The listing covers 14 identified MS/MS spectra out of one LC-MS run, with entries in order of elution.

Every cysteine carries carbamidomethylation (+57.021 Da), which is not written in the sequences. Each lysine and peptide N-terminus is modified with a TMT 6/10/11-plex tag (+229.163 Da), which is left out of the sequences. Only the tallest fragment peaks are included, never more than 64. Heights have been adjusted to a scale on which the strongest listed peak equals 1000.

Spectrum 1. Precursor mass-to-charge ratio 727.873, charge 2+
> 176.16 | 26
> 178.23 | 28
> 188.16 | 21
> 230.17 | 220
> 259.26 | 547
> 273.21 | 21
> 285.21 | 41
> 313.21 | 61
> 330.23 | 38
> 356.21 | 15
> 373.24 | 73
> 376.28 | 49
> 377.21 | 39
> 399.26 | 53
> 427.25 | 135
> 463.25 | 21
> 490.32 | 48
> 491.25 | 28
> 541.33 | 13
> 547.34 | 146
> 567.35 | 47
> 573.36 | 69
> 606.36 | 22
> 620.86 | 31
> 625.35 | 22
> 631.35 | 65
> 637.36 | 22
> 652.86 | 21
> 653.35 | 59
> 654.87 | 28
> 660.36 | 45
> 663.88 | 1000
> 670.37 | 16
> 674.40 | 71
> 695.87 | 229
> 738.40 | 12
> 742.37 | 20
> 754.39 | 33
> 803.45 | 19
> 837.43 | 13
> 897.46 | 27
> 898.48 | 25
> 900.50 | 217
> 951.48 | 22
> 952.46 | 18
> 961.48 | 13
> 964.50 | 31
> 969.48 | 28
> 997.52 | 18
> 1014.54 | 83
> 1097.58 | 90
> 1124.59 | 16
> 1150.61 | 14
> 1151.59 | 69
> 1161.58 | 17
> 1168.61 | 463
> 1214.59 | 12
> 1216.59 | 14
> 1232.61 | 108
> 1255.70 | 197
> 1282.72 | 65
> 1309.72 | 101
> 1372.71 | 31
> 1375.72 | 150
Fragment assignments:
p-CH4SO++: 695.87
tag ion: 230.17
y6-CH4SO: 900.50
b2-CH4SO: 427.25
y7-CH4SO: 1014.54
y4-CH4SO: 674.40
y3-CH4SO: 573.36
b4-CH4SO: 653.35
y1: 376.28
y2: 490.32
b1: 377.21
b5-CH4SO: 754.39
y6: 964.50
b2: 491.25
y3: 637.36
a2: 463.25
y5-CH4SO: 803.45
y4: 738.40
Plausible peptides:
- M(ox)NPETM(ox)NK: good
Bond coverage: 6 of 7
Neutral mass: 1453.731 Da

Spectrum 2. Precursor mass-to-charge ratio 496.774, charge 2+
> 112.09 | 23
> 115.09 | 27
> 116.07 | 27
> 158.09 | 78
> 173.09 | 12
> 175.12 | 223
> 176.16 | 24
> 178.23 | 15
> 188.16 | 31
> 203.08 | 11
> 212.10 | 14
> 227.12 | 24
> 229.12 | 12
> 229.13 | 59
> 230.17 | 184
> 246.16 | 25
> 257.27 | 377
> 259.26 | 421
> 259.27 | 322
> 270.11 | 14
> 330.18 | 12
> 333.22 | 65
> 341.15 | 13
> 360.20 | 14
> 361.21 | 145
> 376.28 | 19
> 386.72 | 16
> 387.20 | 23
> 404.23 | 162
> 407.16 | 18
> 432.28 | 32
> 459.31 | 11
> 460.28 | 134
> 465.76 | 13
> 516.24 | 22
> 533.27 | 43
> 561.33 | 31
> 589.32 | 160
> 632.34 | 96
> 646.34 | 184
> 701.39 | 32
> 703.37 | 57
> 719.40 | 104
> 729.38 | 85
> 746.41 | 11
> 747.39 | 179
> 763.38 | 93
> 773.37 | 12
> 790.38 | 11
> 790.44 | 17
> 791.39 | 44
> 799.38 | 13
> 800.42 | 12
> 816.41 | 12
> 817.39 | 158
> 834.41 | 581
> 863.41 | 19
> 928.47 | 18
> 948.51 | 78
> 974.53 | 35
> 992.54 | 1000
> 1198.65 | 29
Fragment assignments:
p: 992.54
y1: 175.12
b4: 646.34
tag ion: 230.17
b5: 747.39
y4: 404.23
b3: 589.32
b1: 361.21
b2: 460.28
a5: 719.40
y6: 632.34
b5-H2O: 729.38
y1-NH3: 158.09
a1: 333.22
y2-NH3: 229.13
y5: 533.27
a2: 432.28
a3: 561.33
y2: 246.16
y4-NH3: 387.20
imm(R-NH3): 112.09
y5-NH3: 516.24
b6-H2O: 800.42
y3-NH3: 330.18
Plausible peptides:
- MVEGTAR: firm
Bond coverage: 6 of 6
Neutral mass: 991.533 Da

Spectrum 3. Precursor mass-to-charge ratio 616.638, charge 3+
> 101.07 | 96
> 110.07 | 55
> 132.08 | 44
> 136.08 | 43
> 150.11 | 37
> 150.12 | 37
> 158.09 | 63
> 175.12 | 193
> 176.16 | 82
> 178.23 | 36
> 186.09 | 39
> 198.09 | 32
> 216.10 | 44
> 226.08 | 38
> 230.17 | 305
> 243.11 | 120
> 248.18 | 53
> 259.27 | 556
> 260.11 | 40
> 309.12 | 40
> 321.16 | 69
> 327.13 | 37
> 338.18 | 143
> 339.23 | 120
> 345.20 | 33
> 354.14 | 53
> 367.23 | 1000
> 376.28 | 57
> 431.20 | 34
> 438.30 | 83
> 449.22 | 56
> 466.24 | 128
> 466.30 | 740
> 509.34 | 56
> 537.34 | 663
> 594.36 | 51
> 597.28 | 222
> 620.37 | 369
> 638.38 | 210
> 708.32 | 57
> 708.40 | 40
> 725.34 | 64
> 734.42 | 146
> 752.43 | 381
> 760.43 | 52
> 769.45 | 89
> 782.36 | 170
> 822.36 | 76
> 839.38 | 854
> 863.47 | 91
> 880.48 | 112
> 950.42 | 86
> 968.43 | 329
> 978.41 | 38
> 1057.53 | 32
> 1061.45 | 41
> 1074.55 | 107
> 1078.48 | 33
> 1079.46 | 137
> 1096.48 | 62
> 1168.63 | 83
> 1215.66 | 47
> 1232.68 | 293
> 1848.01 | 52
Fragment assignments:
b1: 367.23
y7: 839.38
b2: 466.30
b3: 537.34
b5: 752.43
b4-H2O: 620.37
y8: 968.43
tag ion: 230.17
y4: 597.28
b4: 638.38
y1: 175.12
y6: 782.36
b5-H2O: 734.42
y2: 338.18
y9-NH3: 1079.46
y3: 466.24
internal NQ: 243.11
a1: 339.23
b6: 880.48
imm(Q): 101.07
b6-NH3: 863.47
y8-H2O: 950.42
a2: 438.30
y7-NH3: 822.36
y2-NH3: 321.16
y5: 725.34
y1-NH3: 158.09
y9: 1096.48
y5-NH3: 708.32
y3-NH3: 449.22
a3: 509.34
imm(H): 110.07
internal TN: 216.10
imm(Y): 136.08
internal QM: 260.11
internal GQ: 186.09
y9-H2O: 1078.48
internal TN-H2O: 198.09
Plausible peptides:
- HVATNQEGGQMQYR: firm
Bond coverage: 13 of 13
Neutral mass: 1846.892 Da

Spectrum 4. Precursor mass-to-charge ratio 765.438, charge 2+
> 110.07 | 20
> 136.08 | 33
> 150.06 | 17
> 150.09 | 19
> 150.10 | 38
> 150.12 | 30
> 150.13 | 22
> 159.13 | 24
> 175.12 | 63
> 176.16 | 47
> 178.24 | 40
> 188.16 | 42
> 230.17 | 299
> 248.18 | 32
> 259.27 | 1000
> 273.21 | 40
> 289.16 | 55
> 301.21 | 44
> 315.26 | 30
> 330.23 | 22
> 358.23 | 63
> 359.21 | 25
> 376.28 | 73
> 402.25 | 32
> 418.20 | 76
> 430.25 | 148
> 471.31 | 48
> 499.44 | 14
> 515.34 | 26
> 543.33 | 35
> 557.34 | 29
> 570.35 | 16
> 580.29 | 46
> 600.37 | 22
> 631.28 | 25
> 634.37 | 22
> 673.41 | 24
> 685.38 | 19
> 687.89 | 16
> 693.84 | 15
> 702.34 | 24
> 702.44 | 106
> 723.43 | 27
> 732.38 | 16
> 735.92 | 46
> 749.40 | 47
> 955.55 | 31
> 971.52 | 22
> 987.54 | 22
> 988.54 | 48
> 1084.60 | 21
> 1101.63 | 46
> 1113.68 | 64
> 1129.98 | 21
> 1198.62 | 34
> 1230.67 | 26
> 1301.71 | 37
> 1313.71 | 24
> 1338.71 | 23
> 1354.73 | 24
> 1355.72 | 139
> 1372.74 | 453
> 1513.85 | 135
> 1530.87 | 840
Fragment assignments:
tag ion: 230.17
b2: 430.25
y3: 418.20
y1: 175.12
y2: 289.16
b1: 301.21
a1: 273.21
b3: 543.33
a2: 402.25
a3: 515.34
y6: 987.54
Plausible peptides:
- AELPKDENR: good
Bond coverage: 6 of 8
Neutral mass: 1528.861 Da

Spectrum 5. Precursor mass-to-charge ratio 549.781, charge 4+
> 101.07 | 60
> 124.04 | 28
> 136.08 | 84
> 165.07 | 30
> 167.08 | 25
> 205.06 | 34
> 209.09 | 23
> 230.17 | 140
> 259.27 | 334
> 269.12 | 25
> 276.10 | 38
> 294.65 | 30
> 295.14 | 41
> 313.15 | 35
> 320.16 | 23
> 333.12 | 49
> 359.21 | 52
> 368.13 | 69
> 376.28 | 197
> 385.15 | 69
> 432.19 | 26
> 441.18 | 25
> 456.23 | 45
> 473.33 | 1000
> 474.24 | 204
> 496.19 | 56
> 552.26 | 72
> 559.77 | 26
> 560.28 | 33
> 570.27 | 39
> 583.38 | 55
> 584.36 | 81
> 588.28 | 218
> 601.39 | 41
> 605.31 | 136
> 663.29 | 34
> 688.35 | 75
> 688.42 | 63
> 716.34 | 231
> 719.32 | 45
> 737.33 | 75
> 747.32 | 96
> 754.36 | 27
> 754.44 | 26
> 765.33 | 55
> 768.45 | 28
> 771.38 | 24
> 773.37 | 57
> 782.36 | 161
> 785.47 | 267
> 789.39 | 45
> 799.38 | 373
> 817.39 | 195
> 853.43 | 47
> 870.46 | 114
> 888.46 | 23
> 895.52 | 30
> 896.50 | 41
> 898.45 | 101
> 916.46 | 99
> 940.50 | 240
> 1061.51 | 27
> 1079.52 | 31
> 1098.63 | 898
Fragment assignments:
y2: 473.33
b5-H2O: 799.38
y5: 785.47
b4: 716.34
b3: 588.28
b2: 474.24
y1: 376.28
b5: 817.39
tag ion: 230.17
b6-H2O: 898.45
b6: 916.46
imm(Y): 136.08
y3-NH3: 584.36
a4: 688.35
internal YGM(ox): 368.13
y4: 688.42
imm(Q): 101.07
internal YGM(ox)Q: 496.19
y3-H2O: 583.38
b1: 359.21
internal GM(ox)Q: 333.12
y13-NH3++: 853.43
a5: 789.39
b2-H2O: 456.23
internal QPS-H2O: 295.14
y3: 601.39
y6-NH3: 896.50
b3-H2O: 570.27
internal M(ox)Q: 276.10
internal QPS: 313.15
internal GM(ox): 205.06
b7: 1079.52
y6-H2O: 895.52
y5-NH3: 768.45
b7-H2O: 1061.51
a6: 888.46
internal VYG: 320.16
Plausible peptides:
- EDNQTVYGM(ox)QPSQPK: firm
Bond coverage: 12 of 14
Neutral mass: 2195.095 Da

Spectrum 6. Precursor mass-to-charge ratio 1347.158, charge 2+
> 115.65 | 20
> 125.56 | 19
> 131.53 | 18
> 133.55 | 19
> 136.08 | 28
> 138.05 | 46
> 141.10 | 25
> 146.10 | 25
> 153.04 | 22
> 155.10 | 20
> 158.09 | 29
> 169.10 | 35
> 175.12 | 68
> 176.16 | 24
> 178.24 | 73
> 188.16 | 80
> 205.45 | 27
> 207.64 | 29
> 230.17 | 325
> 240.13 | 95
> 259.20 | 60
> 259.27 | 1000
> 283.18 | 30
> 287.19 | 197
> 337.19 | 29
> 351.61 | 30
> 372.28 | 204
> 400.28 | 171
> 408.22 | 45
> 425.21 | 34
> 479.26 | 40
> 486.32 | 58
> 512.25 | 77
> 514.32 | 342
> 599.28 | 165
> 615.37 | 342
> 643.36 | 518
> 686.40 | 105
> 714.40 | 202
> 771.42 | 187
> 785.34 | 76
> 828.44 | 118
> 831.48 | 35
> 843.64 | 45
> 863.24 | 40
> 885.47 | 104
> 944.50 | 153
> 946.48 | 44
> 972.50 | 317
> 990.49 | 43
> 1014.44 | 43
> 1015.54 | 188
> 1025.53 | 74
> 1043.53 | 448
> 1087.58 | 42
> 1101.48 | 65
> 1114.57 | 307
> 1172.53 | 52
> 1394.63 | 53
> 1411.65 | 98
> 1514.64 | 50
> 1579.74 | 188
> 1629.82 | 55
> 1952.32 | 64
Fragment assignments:
b4: 643.36
b10: 1043.53
a4: 615.37
b3: 514.32
tag ion: 230.17
b9: 972.50
b11: 1114.57
a2: 372.28
b5: 714.40
b1: 287.19
y16: 1579.74
a10: 1015.54
b6: 771.42
b2: 400.28
y5: 599.28
a9: 944.50
b7: 828.44
a5: 686.40
b8: 885.47
y14: 1411.65
internal AAP: 240.13
y4: 512.25
y7: 785.34
b10-H2O: 1025.53
y1: 175.12
y10: 1101.48
a1: 259.20
a3: 486.32
y14-NH3: 1394.63
y11: 1172.53
internal PAPAA: 408.22
y9: 1014.44
internal PAPAAA: 479.26
internal AP: 169.10
y3: 425.21
internal APAP: 337.19
y1-NH3: 158.09
imm(Y): 136.08
internal AP-CO: 141.10
Plausible peptides:
- GLNEAGGGSAAPAPAAASQTGESSYSR: firm
Bond coverage: 20 of 26
Neutral mass: 2692.301 Da

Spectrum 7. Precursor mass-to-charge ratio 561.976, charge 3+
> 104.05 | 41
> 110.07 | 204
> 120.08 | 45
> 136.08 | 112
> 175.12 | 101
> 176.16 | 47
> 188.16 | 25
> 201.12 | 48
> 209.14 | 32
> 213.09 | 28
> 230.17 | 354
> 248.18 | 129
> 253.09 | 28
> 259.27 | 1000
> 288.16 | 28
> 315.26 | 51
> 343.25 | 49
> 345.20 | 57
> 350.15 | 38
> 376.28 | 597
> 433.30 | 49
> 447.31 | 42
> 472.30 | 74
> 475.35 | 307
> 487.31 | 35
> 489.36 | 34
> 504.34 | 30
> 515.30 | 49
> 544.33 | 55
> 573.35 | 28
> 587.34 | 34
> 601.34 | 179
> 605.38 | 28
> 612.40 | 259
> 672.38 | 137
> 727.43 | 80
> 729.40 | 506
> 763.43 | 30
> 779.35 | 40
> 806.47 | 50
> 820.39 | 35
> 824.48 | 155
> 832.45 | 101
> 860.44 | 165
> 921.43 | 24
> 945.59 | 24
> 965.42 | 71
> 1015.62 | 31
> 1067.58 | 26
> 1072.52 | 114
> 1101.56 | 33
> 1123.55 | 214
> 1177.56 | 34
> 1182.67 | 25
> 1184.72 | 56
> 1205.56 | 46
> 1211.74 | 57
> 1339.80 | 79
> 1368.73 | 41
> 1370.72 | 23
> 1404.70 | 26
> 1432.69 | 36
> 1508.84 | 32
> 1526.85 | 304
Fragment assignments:
y1: 376.28
b5: 729.40
tag ion: 230.17
y2: 475.35
y3: 612.40
imm(H): 110.07
b3: 601.34
b6: 860.44
y5: 824.48
b4: 672.38
b8: 1072.52
a6: 832.45
y4: 727.43
b2: 472.30
a1: 315.26
y5-H2O: 806.47
b1: 343.25
imm(M): 104.05
internal PDH: 350.15
internal DH: 253.09
a3: 573.35
internal PD: 213.09
Plausible peptides:
- IEEAGMPDHVK: firm
Bond coverage: 10 of 10
Neutral mass: 1682.906 Da

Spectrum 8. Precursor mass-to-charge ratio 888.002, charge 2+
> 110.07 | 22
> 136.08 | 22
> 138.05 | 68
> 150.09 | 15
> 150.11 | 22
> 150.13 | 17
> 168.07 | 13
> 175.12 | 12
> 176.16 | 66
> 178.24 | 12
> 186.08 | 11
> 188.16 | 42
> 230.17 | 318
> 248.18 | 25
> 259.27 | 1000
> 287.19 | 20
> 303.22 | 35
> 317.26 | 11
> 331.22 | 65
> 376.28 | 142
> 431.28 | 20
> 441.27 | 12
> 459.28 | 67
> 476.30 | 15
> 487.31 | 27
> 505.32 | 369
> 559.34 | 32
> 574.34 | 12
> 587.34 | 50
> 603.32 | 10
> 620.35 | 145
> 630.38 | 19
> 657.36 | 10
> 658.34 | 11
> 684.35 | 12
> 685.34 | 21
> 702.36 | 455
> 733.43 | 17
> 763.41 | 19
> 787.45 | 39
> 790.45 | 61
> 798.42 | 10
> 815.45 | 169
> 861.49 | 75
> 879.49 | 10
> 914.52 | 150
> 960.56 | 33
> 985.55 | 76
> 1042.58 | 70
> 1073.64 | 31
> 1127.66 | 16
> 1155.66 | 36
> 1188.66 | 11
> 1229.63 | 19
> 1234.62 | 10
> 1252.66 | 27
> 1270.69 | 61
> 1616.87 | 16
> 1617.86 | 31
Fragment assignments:
b4: 702.36
y2: 505.32
tag ion: 230.17
b5: 815.45
b6: 914.52
y3: 620.35
y1: 376.28
b7: 985.55
y6: 861.49
b8: 1042.58
b2: 459.28
b1: 331.22
y5: 790.45
b10: 1270.69
b3: 587.34
a5: 787.45
b9: 1155.66
a1: 303.22
y7: 960.56
a3: 559.34
y8: 1073.64
y2-H2O: 487.31
b4-NH3: 685.34
a2: 431.28
y4: 733.43
a9: 1127.66
b2-H2O: 441.27
b4-H2O: 684.35
y9: 1188.66
b5-NH3: 798.42
y3-NH3: 603.32
p-NH3++: 879.49
Plausible peptides:
- TQQDIVAGLDEK: firm
Bond coverage: 11 of 11
Neutral mass: 1773.989 Da

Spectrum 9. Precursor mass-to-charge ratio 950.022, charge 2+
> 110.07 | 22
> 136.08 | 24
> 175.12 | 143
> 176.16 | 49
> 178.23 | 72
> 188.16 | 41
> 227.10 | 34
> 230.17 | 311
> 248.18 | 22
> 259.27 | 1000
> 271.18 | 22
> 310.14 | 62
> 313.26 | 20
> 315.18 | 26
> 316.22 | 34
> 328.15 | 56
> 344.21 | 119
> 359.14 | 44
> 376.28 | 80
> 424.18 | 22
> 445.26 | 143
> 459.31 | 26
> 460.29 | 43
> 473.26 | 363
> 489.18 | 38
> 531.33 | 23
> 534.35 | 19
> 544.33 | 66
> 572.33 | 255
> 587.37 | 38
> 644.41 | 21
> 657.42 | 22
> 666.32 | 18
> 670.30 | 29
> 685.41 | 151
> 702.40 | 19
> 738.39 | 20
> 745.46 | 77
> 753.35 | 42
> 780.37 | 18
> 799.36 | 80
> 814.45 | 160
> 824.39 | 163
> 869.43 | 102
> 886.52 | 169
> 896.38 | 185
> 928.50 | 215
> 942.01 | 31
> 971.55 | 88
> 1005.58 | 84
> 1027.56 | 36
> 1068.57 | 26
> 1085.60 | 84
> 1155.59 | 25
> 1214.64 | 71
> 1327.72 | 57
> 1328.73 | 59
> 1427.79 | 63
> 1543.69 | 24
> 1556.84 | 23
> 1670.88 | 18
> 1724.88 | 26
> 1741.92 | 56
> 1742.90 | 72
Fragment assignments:
b2: 473.26
tag ion: 230.17
b3: 572.33
b6: 928.50
b5: 814.45
b4: 685.41
y1: 175.12
a2: 445.26
b1: 344.21
y9: 971.55
y10: 1085.60
y7: 745.46
y11: 1214.64
a3: 544.33
internal PET-H2O: 310.14
y12 M+1: 1328.73
y12: 1327.72
internal PET: 328.15
y4: 460.29
a1: 316.22
y10-NH3: 1068.57
y5: 531.33
a4: 657.42
y2-NH3: 271.18
y6: 644.41
Plausible peptides:
- NEVIENPETIATAIR: firm
Bond coverage: 11 of 14
Neutral mass: 1898.029 Da

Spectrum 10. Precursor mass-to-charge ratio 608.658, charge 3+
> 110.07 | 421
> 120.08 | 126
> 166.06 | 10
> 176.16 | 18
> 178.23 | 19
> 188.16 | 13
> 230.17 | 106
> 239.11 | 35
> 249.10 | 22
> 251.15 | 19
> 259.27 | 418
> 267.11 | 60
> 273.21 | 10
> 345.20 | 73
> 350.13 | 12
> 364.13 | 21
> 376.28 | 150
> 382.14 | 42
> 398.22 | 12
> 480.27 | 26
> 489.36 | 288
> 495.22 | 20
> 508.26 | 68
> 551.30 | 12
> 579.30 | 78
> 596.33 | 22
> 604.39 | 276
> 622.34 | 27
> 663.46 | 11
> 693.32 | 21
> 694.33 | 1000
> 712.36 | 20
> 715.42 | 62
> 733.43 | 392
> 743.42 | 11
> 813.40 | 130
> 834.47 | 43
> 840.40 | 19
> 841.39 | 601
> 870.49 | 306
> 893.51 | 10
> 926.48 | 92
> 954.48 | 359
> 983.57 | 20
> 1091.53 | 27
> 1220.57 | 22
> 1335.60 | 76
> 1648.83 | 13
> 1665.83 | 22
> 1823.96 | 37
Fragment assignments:
b4: 694.33
b5: 841.39
imm(H): 110.07
y4: 733.43
b6: 954.48
y5: 870.49
y2: 489.36
y3: 604.39
y1: 376.28
a5: 813.40
imm(F): 120.08
tag ion: 230.17
a6: 926.48
b3: 579.30
b9: 1335.60
b1: 345.20
b2: 508.26
y4-H2O: 715.42
internal HE: 267.11
internal HED: 382.14
p: 1823.96
internal HE-CO: 239.11
b7: 1091.53
a2: 480.27
b8: 1220.57
internal HE-H2O: 249.10
internal HED-H2O: 364.13
internal LHED: 495.22
y6: 983.57
internal LH: 251.15
internal YAD: 350.13
internal FLH: 398.22
a3: 551.30
Plausible peptides:
- DYADFLHEDLK: firm
Bond coverage: 10 of 10
Neutral mass: 1822.952 Da

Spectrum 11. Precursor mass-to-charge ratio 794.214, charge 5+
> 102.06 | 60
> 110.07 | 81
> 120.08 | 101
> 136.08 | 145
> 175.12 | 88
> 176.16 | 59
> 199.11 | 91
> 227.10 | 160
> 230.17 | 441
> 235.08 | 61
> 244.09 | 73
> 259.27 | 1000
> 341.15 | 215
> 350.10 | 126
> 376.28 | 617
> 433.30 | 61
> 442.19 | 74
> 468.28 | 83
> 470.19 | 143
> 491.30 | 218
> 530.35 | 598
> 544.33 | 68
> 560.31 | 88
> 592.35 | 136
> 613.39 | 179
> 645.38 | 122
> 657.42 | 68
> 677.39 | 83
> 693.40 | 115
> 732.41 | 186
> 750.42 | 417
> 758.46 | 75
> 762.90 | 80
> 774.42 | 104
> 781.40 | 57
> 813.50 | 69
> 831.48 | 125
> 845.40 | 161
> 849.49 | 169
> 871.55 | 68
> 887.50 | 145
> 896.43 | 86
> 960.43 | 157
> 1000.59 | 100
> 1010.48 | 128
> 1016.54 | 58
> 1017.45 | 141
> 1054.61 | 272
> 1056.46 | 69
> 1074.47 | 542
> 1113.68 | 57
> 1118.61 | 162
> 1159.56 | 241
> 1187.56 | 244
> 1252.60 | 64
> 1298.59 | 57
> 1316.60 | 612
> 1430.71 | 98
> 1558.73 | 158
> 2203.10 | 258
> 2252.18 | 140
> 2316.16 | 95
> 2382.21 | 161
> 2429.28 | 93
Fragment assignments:
y1: 376.28
tag ion: 230.17
y5: 750.42
y2: 491.30
y5-H2O: 732.41
y6: 849.49
b5: 845.40
y3: 592.35
internal SM(ox)D: 350.10
y6-H2O: 831.48
internal ETGK: 645.38
y4: 693.40
b2: 468.28
imm(H): 110.07
b8-NH3: 1056.46
internal GKE: 544.33
internal GKEL: 657.42
imm(E): 102.06
b10-NH3: 1298.59
b5-CH4SO: 781.40
Plausible peptides:
- THTM(ox)ENGGIELETGKELIISM(ox)DEVVGTTDK: good
Bond coverage: 8 of 29
Neutral mass: 3966.034 Da

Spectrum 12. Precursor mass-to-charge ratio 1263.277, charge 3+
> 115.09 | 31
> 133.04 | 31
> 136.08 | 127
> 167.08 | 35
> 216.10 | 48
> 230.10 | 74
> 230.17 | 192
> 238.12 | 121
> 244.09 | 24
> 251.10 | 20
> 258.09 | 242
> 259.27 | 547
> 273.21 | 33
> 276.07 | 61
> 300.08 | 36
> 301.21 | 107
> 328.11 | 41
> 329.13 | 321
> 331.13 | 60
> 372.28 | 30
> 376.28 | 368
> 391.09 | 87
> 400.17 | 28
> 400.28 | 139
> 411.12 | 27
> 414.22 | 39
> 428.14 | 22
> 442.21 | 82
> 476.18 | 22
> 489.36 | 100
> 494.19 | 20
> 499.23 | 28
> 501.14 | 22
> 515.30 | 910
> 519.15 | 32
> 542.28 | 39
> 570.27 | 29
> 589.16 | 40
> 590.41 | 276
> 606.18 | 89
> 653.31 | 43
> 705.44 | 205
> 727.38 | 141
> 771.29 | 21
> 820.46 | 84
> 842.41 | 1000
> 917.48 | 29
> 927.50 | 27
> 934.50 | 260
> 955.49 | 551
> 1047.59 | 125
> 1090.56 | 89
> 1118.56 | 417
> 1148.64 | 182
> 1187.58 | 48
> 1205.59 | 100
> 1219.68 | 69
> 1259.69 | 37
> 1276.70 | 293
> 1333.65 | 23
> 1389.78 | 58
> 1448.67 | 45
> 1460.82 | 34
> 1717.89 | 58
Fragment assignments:
b6: 842.41
b3: 515.30
b7: 955.49
b8: 1118.56
y1: 376.28
internal APC: 329.13
y10: 1276.70
y3: 590.41
y6: 934.50
internal PC: 258.09
y4: 705.44
tag ion: 230.17
y8: 1148.64
b5: 727.38
b2: 400.28
imm(Y): 136.08
y7: 1047.59
b1: 301.21
y2: 489.36
b9: 1205.59
y18++: 1090.56
internal DCD: 391.09
y5: 820.46
internal PCAL: 442.21
internal PC-CO: 230.10
y9: 1219.68
internal DC: 276.07
internal SQD: 331.13
y11: 1389.78
y14: 1717.89
b9-H2O: 1187.58
internal SQ: 216.10
b11: 1448.67
internal DPD: 328.11
y12: 1460.82
a1: 273.21
internal QDCD: 519.15
imm(C(cam)): 133.04
a2: 372.28
internal PCALGA: 570.27
y6-NH3: 917.48
internal PCALG: 499.23
internal APCA: 400.17
a7: 927.50
internal QD: 244.09
b10: 1333.65
internal YS: 251.10
internal YSQD: 494.19
Plausible peptides:
- AVDPDDIYSQDCDIYAPCALGATINDDTIK: firm
Bond coverage: 24 of 29
Neutral mass: 3786.809 Da

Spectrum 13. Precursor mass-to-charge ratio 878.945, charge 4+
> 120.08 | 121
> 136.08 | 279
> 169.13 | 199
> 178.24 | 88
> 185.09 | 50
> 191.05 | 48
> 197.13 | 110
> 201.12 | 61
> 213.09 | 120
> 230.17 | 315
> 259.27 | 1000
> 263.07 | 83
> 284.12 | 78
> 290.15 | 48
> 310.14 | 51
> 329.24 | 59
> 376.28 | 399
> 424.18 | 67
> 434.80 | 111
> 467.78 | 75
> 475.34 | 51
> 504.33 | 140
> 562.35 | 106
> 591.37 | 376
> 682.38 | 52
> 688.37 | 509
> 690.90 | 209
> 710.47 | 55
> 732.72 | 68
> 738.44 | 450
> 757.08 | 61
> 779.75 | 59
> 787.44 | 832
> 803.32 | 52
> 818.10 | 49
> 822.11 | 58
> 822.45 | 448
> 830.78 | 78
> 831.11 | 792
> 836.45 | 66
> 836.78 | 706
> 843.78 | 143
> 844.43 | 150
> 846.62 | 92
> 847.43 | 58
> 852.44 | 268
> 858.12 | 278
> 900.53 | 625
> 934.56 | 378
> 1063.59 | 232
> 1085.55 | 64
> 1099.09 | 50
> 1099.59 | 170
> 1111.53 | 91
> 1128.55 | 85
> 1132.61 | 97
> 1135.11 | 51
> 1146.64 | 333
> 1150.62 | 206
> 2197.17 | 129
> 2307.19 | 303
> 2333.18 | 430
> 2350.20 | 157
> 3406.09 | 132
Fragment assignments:
b5: 787.44
b6: 900.53
b4: 688.37
y4: 738.44
y1: 376.28
y6: 934.56
y3: 591.37
y8: 1146.64
tag ion: 230.17
imm(Y): 136.08
b7: 1063.59
b8: 1150.62
y2: 504.33
imm(F): 120.08
b8-H2O: 1132.61
internal PAD: 284.12
y6++: 467.78
b1: 329.24
internal PDP: 310.14
Plausible peptides:
- VTEEVIYSPADGTVM(ox)DLSDVPDPVFSQK: good
Bond coverage: 12 of 27
Neutral mass: 3511.751 Da

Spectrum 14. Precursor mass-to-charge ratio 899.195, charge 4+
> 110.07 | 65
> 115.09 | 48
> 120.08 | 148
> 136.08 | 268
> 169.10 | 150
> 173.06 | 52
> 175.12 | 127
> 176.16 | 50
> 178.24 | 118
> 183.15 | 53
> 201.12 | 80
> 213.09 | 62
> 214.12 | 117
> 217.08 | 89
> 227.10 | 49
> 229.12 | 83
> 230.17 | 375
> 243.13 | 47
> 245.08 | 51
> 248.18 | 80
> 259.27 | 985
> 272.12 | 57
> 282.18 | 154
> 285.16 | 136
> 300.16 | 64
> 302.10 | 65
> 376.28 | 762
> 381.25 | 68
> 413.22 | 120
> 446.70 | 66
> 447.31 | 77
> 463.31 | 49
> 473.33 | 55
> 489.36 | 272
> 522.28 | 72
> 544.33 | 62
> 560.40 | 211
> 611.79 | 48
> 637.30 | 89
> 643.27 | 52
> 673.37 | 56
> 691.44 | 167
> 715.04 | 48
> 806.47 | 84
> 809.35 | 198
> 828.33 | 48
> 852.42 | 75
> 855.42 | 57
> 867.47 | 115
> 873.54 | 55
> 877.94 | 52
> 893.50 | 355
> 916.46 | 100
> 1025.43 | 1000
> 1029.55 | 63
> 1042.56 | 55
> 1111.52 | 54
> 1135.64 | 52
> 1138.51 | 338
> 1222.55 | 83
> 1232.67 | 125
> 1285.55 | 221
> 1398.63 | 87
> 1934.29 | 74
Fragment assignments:
b7: 1025.43
y1: 376.28
tag ion: 230.17
y6: 893.50
b8: 1138.51
y2: 489.36
imm(Y): 136.08
b9: 1285.55
y3: 560.40
b5: 809.35
y4: 691.44
internal IPA: 282.18
internal PA: 169.10
b3: 637.30
internal DT: 217.08
b10: 1398.63
y5: 806.47
internal DL: 229.12
internal VT: 201.12
b2: 522.28
internal PAIV: 381.25
internal EDG: 302.10
internal DG: 173.06
internal ED: 245.08
Plausible peptides:
- YEDGDTDLM(ox)IPAIVTDEEYATISDMAIK: good
Bond coverage: 13 of 27
Neutral mass: 3592.751 Da

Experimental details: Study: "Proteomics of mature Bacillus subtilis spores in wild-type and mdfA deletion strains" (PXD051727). The sample is from Bacillus subtilis PY79. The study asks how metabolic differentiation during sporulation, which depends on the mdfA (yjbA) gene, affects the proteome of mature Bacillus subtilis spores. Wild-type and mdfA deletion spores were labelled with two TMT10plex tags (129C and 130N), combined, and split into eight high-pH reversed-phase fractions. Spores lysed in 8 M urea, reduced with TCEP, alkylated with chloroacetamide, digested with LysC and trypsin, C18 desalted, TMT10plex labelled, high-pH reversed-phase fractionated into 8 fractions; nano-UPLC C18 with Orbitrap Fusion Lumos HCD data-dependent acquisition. Experimental condition: strain: PY79; material: mature spores; extract: high pH reversed-phase peptide fraction; fraction: 2. Protein cleavage by trypsin.